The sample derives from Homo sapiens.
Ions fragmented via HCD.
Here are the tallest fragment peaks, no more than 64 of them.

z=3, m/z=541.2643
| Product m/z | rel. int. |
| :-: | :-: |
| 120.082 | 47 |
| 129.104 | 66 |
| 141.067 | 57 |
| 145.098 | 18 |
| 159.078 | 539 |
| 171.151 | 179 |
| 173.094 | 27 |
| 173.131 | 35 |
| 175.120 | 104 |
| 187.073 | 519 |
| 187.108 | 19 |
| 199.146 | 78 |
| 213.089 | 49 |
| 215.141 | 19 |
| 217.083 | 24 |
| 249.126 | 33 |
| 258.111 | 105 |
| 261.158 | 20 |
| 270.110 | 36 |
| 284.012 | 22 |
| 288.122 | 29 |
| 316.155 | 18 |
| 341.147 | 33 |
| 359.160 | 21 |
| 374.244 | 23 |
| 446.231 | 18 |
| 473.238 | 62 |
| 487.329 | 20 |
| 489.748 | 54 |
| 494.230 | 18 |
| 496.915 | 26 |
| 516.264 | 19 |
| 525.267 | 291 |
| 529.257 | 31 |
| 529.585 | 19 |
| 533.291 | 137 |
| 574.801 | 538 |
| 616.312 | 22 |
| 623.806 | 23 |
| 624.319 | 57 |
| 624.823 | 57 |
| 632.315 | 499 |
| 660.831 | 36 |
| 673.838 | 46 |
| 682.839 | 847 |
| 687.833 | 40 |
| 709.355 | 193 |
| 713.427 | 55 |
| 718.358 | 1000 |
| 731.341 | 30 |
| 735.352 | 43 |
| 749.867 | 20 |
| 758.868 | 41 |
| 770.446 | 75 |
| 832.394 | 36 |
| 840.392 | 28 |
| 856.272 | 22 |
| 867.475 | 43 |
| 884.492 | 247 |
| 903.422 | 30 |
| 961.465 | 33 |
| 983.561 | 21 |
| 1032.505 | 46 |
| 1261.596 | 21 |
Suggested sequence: DAATDVASRNDPKYV - 90%
Elemental formula: C68H108N20O26 | Calculated monoisotopic mass: 1620.7744 Da | Intensity explained: 70% | Protein: Protein-glutamine gamma-glutamyltransferase E (TGM3, Q08188) | Protein positions: 202-216 | Taxon: Homo sapiens | Observed mass: 1620.771 Da
Peak assignments: 159.078 [a(2)], 187.073 [b(2)], 258.111 [b(3)], 341.147 [b(4)-H2O], 359.160 [b(4)], 446.231 [y(7)^2], 489.748 [y(8)^2], 516.264 [y(9)-H2O^2], 525.267 [y(9)^2], 574.801 [y(10)^2], 623.806 [y(11)-NH3^2], 632.315 [y(11)^2], 673.838 [y(12)-H2O^2], 682.839 [y(12)^2], 709.355 [y(13)-H2O^2], 718.358 [y(13)^2], 735.352 [y(6)], 961.465 [y(8)-NH3], 1032.505 [y(9)-NH3]